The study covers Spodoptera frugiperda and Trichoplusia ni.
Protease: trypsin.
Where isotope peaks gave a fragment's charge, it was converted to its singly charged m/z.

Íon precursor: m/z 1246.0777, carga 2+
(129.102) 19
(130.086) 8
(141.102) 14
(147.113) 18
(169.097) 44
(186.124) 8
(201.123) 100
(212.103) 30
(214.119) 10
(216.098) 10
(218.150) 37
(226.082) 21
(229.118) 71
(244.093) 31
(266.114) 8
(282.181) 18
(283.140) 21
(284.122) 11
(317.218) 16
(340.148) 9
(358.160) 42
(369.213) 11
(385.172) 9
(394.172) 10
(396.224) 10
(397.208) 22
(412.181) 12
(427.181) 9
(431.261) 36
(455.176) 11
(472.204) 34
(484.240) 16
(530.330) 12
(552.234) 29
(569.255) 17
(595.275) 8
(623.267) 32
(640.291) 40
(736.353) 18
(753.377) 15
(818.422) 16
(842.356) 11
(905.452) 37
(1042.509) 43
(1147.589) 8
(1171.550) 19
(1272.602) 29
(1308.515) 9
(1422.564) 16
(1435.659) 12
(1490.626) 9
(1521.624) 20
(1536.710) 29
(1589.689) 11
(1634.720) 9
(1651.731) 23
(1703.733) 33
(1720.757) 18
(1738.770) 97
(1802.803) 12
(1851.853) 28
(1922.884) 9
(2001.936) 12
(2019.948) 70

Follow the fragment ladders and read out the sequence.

The precursor at m/z 1246.0777 with charge 2+ has a neutral mass of 2490.141 Da.

y ladder as read from the C-terminus, with water plus a proton (19.018) as the base:
y1 147.113: +128.095 = K
y2 218.150: +71.037 = A
y3 317.218: +99.068 = V
y4 431.261: +114.043 = N
y5 530.330: +99.069 = V
y7 818.422: +288.092 = a gap that fits C(+57.02) + Q (order open)
y8 905.452: +87.030 = S
y9 1042.509: +137.057 = H
y10 1171.550: +129.041 = E
y11 1272.602: +101.052 = T
y12 1435.659: +163.057 = Y
y13 1536.710: +101.051 = T
y14 1651.731: +115.021 = D
y15 1738.770: +87.039 = S
y16 1851.853: +113.083 = L/I
y17 1922.884: +71.031 = A
y18 2019.948: +97.064 = P
Delta mass, final y ion to intact peptide (MH+): 471.20 = an unread stretch

b-ion ladder, read starting at the N-terminus, from a single proton (1.007):
b2 229.118: +228.111 = a gap that fits D + L/I, or E + V, or M + P (order open)
b3 358.160: +129.042 = E
b4 472.204: +114.044 = N
b5 569.255: +97.051 = P
b6 640.291: +71.036 = A
b7 753.377: +113.086 = L/I

Sequence with mass gaps: [228.111]ENPALSDTYTEHS[288.092]VNVAK. Leu and Ile weigh the same, so both are written L.

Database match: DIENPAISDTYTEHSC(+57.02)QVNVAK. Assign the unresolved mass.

228.111: DI, 228.111 by calculation
288.092: C(+57.02)Q, 288.089 by calculation
Calculated mass 2490.133 Da; observed 2490.141 Da.

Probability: 0.99
Annotated peaks: 201.123 = a2 | 1738.770 = y15 | 229.118 = b2 | 2019.948 = y18 | 169.097 = PA internal | 1042.509 = y9 | 358.160 = b3 | 640.291 = b6 | 218.150 = y2 | 905.452 = y8 | 431.261 = y4 | 472.204 = b4 | 623.267 = b6-NH3 | 244.093 = EN internal | 212.103 = NP internal | 1536.710 = y13 | 1272.602 = y11 | 552.234 = b5-NH3 | 1851.853 = y16 | 1651.731 = y14 | 226.082 = EN-H2O internal | 283.140 = NPA internal | 129.102 = y1-H2O | 1171.550 = y10 | 736.353 = b7-NH3 | 282.181 = PAI internal | 147.113 = y1 | 1720.757 = y15-H2O | 569.255 = b5 | 818.422 = y7 | 484.240 = PAISD internal | 317.218 = y3 | 753.377 = b7 | 141.102 = PA-CO internal | 1435.659 = y12 | 412.181 = ENPA internal | 2001.936 = y18-H2O | 530.330 = y5 | 369.213 = PAIS internal | 455.176 = b4-NH3 | 214.119 = VN internal | 216.098 = EN-CO internal | 396.224 = NPAI internal | 340.148 = b3-H2O | 1634.720 = y14-NH3 | 1922.884 = y17 | 130.086 = y1-NH3 | 186.124 = VN-CO internal